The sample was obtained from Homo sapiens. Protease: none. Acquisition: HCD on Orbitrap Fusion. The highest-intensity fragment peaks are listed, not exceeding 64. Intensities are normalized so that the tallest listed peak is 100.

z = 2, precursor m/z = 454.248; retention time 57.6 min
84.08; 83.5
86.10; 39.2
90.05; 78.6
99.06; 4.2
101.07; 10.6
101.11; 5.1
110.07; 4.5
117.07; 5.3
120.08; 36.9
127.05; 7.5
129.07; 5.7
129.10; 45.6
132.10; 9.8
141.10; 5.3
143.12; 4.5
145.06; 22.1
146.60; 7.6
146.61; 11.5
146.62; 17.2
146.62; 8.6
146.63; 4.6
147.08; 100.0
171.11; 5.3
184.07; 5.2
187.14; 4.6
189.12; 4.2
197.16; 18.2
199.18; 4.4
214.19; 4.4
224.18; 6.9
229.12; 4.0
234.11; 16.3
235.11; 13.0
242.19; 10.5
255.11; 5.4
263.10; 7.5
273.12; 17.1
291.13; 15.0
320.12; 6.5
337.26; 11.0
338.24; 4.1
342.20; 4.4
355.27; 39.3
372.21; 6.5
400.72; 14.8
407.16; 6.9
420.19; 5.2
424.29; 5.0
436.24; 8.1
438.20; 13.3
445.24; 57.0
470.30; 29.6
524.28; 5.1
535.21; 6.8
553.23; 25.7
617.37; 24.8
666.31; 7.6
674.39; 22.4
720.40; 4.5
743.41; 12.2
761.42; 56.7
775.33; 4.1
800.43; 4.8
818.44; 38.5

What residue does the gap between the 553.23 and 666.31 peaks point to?
The match is leucine or isoleucine (L/I): gap 113.08, residue mass 113.08.

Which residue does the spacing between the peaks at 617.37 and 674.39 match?
Delta = 57.02; match: glycine (G) (residue mass 57.02).

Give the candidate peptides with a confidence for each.
KLIDFGSGA
Conf.: confident

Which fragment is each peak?
y2 at 147.08 | immonium K-NH3 at 84.08 | y1 at 90.05 | prec-H2O 2+ at 445.24 | b7 at 761.42 | b3 at 355.27 | immonium L/I at 86.10 | b8 at 818.44 | immonium F at 120.08 | b4 at 470.30 | y6 at 553.23 | b5 at 617.37 | b6 at 674.39 | int(GS) at 145.06 | y4-H2O at 273.12 | y3 at 234.11 | y4 at 291.13 | b8-H2O 2+ at 400.72 | y5 at 438.20 | int(DF-CO) at 235.11 | b7-H2O at 743.41 | b3-H2O at 337.26 | b2 at 242.19 | y7 at 666.31 | int(GS-H2O) at 127.05 | int(DF) at 263.10 | b2-H2O at 224.18 | int(DFGS) at 407.16 | y6-H2O at 535.21 | b7-H2O 2+ at 372.21 | int(DFG) at 320.12 | y2-H2O at 129.07 | int(GS-CO) at 117.07 | y5-H2O at 420.19 | a1 at 101.11 | b8-H2O at 800.43 | a2 at 214.19 | int(LID) at 342.20 | b3-NH3 at 338.24 | int(ID) at 229.12

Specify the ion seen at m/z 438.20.
m/z: 438.20 | Ion: y5 | Description: the last 5 residues (FGSGA), charge 1+

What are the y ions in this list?
y1, y2, y3, y4, y5, y6 and y7.